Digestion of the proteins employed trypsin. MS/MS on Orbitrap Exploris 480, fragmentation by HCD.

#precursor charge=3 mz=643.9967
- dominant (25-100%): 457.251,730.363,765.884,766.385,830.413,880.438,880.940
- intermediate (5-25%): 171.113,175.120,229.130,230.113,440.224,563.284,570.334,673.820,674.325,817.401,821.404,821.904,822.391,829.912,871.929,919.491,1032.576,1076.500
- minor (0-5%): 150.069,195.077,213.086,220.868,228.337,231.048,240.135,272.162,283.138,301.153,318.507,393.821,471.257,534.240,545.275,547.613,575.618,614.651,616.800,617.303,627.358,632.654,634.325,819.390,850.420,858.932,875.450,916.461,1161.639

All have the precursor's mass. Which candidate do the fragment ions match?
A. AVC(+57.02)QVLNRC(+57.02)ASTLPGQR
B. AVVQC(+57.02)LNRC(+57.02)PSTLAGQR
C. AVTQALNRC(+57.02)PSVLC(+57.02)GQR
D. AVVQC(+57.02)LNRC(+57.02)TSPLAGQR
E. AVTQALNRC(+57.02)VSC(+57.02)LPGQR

E

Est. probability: 99%
Peak assignments: 171.113 (b2), 175.120 (y1), 229.130 (y4²⁺), 230.113 (internal TQ), 272.162 (b3), 283.138 (internal PGQ), 301.153 (internal TQA), 440.224 (y4-NH3), 457.251 (y4), 471.257 (b5), 570.334 (y5), 616.800 (y10²⁺), 673.820 (y11²⁺), 674.325 (y11²⁺ iso1), 730.363 (y6), 765.884 (y13²⁺), 766.385 (y13²⁺ iso1), 817.401 (y7), 821.404 (y14-NH3²⁺), 821.904 (y14-NH3²⁺ iso1), 829.912 (y14²⁺), 830.413 (y14²⁺ iso1), 871.929 (y15-NH3²⁺), 880.438 (y15²⁺), 880.940 (y15²⁺ iso1), 916.461 (y8), 1076.500 (y9)